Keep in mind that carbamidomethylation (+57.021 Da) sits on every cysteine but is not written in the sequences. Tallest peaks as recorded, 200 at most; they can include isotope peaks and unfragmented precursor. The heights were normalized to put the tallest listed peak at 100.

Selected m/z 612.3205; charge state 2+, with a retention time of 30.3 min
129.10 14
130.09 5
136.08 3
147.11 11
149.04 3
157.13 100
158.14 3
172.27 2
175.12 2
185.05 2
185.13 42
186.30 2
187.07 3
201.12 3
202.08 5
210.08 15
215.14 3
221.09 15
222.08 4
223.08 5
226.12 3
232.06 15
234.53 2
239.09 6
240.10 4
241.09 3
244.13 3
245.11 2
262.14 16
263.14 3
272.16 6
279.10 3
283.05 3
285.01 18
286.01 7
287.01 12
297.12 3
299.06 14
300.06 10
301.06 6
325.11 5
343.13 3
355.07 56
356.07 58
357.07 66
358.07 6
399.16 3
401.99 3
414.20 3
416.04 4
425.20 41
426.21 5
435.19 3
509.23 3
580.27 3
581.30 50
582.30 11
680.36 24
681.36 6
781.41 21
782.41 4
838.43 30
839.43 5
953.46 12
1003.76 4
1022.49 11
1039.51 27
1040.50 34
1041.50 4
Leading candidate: ALSNGTVGVYDK
Match probability: 0.99
Alternative assignments: nothing close
Mods: none; Elemental formula: C53H86N14O19; Explained intensity: 51%; Protein match: BBSome complex member BBS2 (BBS2, Q9BXC9); Position in protein: 220-231
Fragment matches: 129.10 y1-H2O, 130.09 y1-NH3, 136.08 immonium Y, 147.11 y1, 157.13 a2, 158.14 a2 iso1, 185.13 b2, 201.12 int(LS), 202.08 int(SN), 244.13 y2-H2O, 245.11 y2-NH3, 262.14 y2, 263.14 y2 iso1, 272.16 b3, 279.10 int(YD), 425.20 y3, 426.21 y3 iso1, 581.30 y5, 582.30 y5 iso1, 680.36 y6, 681.36 y6 iso1, 781.41 y7, 782.41 y7 iso1, 838.43 y8, 839.43 y8 iso1, 1022.49 y10-NH3, 1039.51 y10

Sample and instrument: The analysed material came from Homo sapiens. Fragmentation = HCD.